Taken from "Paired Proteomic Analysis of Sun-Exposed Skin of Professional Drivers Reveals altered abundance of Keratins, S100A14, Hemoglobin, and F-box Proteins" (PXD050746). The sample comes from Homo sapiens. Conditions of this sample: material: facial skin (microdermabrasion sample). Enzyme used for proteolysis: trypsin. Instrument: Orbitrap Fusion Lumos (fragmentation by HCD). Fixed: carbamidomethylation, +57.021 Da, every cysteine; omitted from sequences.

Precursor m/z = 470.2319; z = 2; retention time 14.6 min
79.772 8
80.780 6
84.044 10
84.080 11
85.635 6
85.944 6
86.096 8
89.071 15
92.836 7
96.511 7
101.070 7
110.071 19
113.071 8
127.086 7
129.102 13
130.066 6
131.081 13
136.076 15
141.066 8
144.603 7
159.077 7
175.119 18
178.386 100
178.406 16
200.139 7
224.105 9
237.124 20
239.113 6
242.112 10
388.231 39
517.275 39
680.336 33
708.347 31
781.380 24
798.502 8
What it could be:
- GTTYEGGVR, near certain
Precursor mass error: +3.7 ppm
Explained intensity: 39%
Bond coverage: 5 of 8
From protein: Arylsulfatase A (ARSA, P15289)
Position in protein: 303-311
Order taken from the database: G1-T2, G6-V8
Ion assignments: [(84.04, "imm(E-H2O)"), (131.08, "a2+"), (136.08, "imm(Y)"), (141.07, "b2-H2O+"), (159.08, "b2+"), (175.12, "y1+"), (242.11, "b3-H2O+"), (388.23, "y4+"), (517.28, "y5+"), (680.34, "y6+"), (781.38, "y7+")]